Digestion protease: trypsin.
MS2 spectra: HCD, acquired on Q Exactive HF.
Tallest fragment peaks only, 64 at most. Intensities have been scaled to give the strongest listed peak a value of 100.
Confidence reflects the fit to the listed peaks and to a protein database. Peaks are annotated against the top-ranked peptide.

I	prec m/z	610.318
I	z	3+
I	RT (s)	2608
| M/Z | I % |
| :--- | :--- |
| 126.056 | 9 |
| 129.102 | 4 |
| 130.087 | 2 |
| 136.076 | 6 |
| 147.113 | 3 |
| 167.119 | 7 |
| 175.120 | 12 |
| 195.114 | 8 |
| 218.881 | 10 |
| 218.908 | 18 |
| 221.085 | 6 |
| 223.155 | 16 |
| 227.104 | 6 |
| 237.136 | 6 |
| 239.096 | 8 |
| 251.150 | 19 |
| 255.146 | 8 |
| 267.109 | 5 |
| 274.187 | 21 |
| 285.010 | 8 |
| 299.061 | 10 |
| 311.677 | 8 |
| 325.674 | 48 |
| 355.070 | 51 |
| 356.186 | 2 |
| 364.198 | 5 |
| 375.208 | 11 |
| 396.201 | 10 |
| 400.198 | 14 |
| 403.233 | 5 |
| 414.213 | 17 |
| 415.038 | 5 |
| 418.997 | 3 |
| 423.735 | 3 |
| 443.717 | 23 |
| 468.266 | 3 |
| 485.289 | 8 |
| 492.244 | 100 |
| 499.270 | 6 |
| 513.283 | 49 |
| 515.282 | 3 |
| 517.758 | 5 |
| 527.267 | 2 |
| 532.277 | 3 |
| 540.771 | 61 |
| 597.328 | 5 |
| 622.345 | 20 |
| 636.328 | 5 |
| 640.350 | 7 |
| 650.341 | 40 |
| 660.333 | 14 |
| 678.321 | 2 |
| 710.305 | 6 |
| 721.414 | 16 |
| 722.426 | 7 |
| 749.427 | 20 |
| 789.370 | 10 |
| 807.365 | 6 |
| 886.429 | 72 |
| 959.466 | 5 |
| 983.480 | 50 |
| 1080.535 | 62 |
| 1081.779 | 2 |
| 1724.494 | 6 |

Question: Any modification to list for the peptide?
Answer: None.

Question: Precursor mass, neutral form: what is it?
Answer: It is 1827.932 Da, since (m/z − 1.00728) × 3 gives that value.

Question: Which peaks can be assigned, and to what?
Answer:
175.120 y1+ +R
274.187 y2+ +V
403.233 y3+ +E
532.277 y4+ +E
660.333 y5+ +Q
789.370 y6+ +E
886.429 y7+ +P
443.717 y7++
983.480 y8+ +P
492.244 y8++
1080.535 y9+ +P
540.771 y9++
251.150 b2+ +HI
414.213 b3+ +Y
513.283 b4+ +V
650.341 b5+ +H
325.674 b5++
375.208 b6++ +V
423.735 b7++ +P
396.201 b3-H2O+
223.155 a2+
485.289 a4+
622.345 a5+
167.119 internal PP-CO
195.114 internal PP
227.104 internal PE
237.136 internal VH
400.198 internal YVH
499.270 internal YVHV
136.076 immonium Y

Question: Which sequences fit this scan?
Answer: HIYVHVPPPEQEEVR (99%)